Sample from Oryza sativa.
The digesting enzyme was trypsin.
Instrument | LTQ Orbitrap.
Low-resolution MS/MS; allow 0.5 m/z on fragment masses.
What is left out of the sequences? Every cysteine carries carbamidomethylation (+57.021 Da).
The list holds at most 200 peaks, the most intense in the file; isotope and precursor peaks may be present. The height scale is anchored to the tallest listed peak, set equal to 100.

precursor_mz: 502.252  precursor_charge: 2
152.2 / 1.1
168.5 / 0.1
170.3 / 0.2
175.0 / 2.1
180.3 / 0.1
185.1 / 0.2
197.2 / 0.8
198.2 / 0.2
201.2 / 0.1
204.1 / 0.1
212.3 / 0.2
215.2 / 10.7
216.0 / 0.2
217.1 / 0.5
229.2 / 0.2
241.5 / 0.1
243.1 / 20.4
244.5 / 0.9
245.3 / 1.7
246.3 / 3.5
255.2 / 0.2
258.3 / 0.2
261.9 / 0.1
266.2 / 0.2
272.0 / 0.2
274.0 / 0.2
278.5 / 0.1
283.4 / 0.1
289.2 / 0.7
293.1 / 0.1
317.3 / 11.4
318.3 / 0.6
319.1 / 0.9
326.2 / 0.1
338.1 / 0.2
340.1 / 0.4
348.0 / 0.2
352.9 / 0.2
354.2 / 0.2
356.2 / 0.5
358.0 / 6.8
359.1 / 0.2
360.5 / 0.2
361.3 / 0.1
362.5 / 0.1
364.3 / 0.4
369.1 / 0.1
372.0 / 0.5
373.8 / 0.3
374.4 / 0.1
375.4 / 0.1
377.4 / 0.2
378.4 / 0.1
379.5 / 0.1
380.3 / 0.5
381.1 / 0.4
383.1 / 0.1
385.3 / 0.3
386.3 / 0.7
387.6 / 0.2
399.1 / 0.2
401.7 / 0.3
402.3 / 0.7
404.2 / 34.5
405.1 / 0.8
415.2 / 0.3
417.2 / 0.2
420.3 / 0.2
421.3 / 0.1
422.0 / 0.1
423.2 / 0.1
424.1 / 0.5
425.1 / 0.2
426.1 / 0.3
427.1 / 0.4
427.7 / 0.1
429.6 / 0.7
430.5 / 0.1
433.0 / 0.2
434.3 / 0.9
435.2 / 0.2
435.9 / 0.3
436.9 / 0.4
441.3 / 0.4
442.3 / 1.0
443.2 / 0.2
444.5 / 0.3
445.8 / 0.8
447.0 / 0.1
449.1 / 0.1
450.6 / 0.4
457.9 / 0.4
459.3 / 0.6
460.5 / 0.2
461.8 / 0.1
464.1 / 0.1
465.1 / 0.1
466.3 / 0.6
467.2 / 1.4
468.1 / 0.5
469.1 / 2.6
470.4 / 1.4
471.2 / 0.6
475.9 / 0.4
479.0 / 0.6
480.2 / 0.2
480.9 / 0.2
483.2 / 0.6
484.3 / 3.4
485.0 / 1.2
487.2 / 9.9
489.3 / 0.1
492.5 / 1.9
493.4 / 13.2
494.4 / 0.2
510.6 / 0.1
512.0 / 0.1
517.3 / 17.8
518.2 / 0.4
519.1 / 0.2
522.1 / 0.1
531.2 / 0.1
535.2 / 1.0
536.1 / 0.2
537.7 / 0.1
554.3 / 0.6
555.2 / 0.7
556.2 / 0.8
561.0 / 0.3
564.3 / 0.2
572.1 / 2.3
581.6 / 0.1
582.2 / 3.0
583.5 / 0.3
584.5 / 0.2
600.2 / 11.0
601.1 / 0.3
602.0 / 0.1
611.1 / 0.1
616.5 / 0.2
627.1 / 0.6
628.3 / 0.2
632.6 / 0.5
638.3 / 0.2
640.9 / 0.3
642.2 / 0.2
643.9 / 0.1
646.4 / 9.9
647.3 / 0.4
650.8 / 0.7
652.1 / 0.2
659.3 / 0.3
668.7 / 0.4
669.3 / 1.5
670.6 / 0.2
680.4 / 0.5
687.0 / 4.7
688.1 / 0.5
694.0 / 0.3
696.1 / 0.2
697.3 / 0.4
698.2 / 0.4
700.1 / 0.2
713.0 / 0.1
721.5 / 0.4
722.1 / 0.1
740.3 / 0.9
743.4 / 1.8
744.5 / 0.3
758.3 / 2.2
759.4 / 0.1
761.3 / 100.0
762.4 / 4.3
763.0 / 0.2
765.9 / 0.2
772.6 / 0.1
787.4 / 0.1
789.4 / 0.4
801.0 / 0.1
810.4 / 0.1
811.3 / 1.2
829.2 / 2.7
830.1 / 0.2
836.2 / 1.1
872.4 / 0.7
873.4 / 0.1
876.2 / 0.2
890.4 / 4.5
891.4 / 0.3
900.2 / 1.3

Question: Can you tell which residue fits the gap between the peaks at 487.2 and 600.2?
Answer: The peaks are 113.0 apart, matching leucine or isoleucine (L/I) with residue mass 113.1.

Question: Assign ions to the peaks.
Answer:
- 175.0: y1 +R
- 317.3: y3 +AA
- 404.2: y4 +S
- 517.3: y5 +L
- 646.4: y6 +E
- 761.3: y7 +D
- 890.4: y8 +E
- 243.1: b2 +LE
- 358.0: b3 +D
- 487.2: b4 +E
- 600.2: b5 +L
- 758.3: b7 +SA
- 469.1: b4-H2O
- 582.2: b5-H2O
- 215.2: a2
- 493.4: parent-H2O²⁺
- 359.1: b3+i
- 405.1: y4+i
- 518.2: y5+i
- 601.1: b5+i
- 647.3: y6+i
- 759.4: b7+i
- 762.4: y7+i
- 891.4: y8+i

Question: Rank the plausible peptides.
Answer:
1. LEDELSAAR | very high

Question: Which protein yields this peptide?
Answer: RRM domain-containing protein (OsJ_05839, A3A4D8), residues 270 to 278; number of other genes with the same peptide: 1.

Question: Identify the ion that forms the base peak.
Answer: m/z 761.3, ion y7, the last 7 residues (DELSAAR), charge 1+.